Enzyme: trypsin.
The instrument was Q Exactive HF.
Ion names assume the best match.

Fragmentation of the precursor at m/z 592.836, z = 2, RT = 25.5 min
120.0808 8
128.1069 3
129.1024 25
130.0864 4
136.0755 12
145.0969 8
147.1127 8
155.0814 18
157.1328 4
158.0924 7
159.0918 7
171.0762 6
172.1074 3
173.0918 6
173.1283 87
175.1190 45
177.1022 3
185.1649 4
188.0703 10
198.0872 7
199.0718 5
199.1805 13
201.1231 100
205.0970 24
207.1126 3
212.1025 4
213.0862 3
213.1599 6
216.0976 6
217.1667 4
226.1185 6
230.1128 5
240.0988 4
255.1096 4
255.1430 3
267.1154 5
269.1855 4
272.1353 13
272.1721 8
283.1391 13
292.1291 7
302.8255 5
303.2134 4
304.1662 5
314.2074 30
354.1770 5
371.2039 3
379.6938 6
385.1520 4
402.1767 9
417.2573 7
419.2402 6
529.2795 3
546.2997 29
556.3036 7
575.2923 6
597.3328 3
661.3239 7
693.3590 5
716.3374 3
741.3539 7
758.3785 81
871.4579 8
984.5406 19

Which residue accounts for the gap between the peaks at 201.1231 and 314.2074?
Observed difference: 113.0843. Matching residue: leucine or isoleucine (L/I). Residue mass: 113.0841.

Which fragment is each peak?
| m/z | ion |
|---|---|
| 175.1190 | y1 +R |
| 303.2134 | y2 +K |
| 417.2573 | y3 +N |
| 546.2997 | y4 +E |
| 661.3239 | y5 +D |
| 758.3785 | y6 +P |
| 379.6938 | y6^2 |
| 871.4579 | y7 +I |
| 984.5406 | y8 +L |
| 201.1231 | b2 +TV |
| 314.2074 | b3 +L |
| 158.0924 | y1-NH3 |
| 741.3539 | y6-NH3 |
| 173.1283 | a2 |
| 185.1649 | internal VL-CO |
| 213.0862 | internal PD |
| 213.1599 | internal VL |

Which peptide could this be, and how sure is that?
TVLIPDENKR
Posterior probability: 99%